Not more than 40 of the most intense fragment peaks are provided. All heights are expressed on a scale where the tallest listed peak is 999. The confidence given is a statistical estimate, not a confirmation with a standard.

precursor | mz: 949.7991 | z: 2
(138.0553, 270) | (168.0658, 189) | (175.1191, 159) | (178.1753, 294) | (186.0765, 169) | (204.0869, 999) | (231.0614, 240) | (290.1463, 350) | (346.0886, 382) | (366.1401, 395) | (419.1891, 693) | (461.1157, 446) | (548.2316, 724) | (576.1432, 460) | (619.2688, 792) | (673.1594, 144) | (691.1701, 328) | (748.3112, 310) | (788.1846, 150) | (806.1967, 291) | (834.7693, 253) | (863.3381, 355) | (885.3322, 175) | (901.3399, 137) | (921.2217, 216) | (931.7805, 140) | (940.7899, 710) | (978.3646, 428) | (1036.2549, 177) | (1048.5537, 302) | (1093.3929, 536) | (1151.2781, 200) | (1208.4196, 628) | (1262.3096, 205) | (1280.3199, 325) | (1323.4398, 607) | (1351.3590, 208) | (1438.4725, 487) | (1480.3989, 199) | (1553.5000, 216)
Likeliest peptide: DDDDDDDDDDEAEEDR
Confidence in the match: 0.99
PTMs: none
Elemental formula: C68H95N19O45
Calculated monoisotopic mass: 1897.5729 Da
Matched intensity: 79%
Bonds covered: 14 of 15
Protein match: HCLS1-associated protein X-1 (Hax1, O35387)
Species: Mus musculus
Measured neutral mass: 1897.584 Da
Residues whose order the peaks leave open: none
Ions assigned:
ion	m/z
y1+	175.12
y2+	290.15
y3+	419.19
y4+	548.23
y5+	619.27
y6+	748.31
y7+	863.34
y8+	978.36
y9+	1093.39
y10+	1208.42
y11+	1323.44
y12+	1438.47
y13+	1553.50
y14++	834.77
b2+	231.06
b3+	346.09
b4+	461.12
b5+	576.14
b6+	691.17
b7+	806.20
b8+	921.22
b9+	1036.25
b10+	1151.28
b11+	1280.32
b12+	1351.36
b13+	1480.40
b6-H2O+	673.16
b7-H2O+	788.18
b11-H2O+	1262.31
precursor-H2O++	940.79

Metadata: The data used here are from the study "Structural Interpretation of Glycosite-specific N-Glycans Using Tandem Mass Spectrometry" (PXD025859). Conditions of this sample: organism: Mus musculus; material: brain; treatment: untreated; extract: MAX glycopeptide enrichment. Digestion of the proteins employed trypsin. Mass spectrometer Orbitrap Fusion Lumos, fragmentation HCD.